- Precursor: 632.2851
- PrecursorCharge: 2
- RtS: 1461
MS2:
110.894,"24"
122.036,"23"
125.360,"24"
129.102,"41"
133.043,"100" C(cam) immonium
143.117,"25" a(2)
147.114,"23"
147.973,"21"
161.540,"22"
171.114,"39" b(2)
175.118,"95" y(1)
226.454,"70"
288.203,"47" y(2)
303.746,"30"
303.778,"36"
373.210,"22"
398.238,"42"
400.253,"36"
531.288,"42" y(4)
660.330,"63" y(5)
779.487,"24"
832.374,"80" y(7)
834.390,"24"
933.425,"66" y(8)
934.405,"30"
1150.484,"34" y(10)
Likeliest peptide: LGC[+57.0215]TGDENEIR
Estimated confidence: 99%
Modified residues: carbamidomethylation on C3
Monoisotopic mass: 1262.5561 Da
Error: -0.4 ppm
Matched intensity: 55%
Bond coverage: 8 of 10
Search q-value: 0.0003
From protein: Protein kinase C (Pkc98E, P13678)
Species: Drosophila melanogaster
Residues whose order the peaks leave open: G5-D6, N8-E9

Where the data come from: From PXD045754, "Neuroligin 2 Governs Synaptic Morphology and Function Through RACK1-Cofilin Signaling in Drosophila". Sampled organism(s): Drosophila melanogaster. The study asks how Drosophila Neuroligin 2 (DNlg2) controls F-actin assembly at the neuromuscular junction. Mass spectrometry was used to find DNlg2-interacting proteins. One experiment used GFP-Trap pull-down of EGFP-tagged DNlg2 against a GFP-only control. The other used GST pull-downs of the extracellular and intracellular DNlg2 fragments incubated with adult fly head lysate. Experimental condition: extract: affinity pull-down. Protein cleavage by trypsin. Instrument: Q Exactive; fragmentation: HCD.